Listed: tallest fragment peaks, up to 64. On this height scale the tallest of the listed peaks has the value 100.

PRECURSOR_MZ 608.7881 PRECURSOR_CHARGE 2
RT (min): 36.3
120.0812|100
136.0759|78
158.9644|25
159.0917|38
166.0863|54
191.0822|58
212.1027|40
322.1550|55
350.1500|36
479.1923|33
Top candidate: YWEIFPNTF (0.65); another sequence or form (0.35)
Peak identities: 120.0812 is F immonium, 136.0759 is Y immonium, 159.0917 is W immonium, 166.0863 is y1, 212.1027 is internal-PN, 322.1550 is a2, 350.1500 is b2, 479.1923 is b3

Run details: The specimen is from Mus musculus. Sample conditions: material: plantaris tendon; genotype: wild type; treatment: mechanical overload; time: 7 days overload; extract: 4 M guanidine-HCl soluble fraction. The proteins had been digested by trypsin. Which instrument? Q Exactive.